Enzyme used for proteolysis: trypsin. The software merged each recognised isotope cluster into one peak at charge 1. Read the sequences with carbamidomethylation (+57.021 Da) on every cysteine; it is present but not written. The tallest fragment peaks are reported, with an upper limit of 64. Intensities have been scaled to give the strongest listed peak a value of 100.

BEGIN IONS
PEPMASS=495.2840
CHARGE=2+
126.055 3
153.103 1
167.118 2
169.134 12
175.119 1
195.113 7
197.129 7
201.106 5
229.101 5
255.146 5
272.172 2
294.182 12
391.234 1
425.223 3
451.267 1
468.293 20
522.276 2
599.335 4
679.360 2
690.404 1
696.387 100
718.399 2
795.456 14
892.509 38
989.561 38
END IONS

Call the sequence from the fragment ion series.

The neutral mass of the precursor (m/z 495.2840, 2+) is 988.553 Da.

Reading from the C-terminal end, the y series starts at water plus a proton (19.018):
y1 175.119: +156.101 = R
y2 272.172: +97.053 = P
y4 468.293: +196.121 = a gap that may be P + V (this step gives no order)
y5 599.335: +131.042 = M
y6 696.387: +97.052 = P
y7 795.456: +99.069 = V
y8 892.509: +97.053 = P
Intact peptide (MH+) less the final y ion: 97.05 = P

b-ion ladder, read starting at the N-terminus, from a single proton (1.007):
b2 195.113: +194.106 = perhaps P + P
b3 294.182: +99.069 = V
b4 391.234: +97.052 = P
b5 522.276: +131.042 = M
b7 718.399: +196.123 = a gap that may be P + V (this step gives no order)
MH+ less water exceeds the last b ion by 253.15, corresponding to a gap that may be P + R (this step gives no order)

That gives PPVPM[196.123 Da]PR; these steps do not settle the rest.

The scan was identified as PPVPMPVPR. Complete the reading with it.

196.123 Da is PV, whose residues add up to 196.121.
Calculated mass 988.553 Da; observed 988.553 Da.

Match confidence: very strong, 99%
Explained peaks:
mz,ion
167.118,a2
169.134,PV-28 internal
175.119,y1
195.113,b2
197.129,PV internal
201.106,PM-28 internal
229.101,PM internal
255.146,y2-17
272.172,y2
294.182,b3
391.234,b4
425.223,PVPM internal
451.267,y4-17
468.293,y4
522.276,b5
599.335,y5
679.360,y6-17
690.404,a7
696.387,y6
718.399,b7
795.456,y7
892.509,y8
989.561,p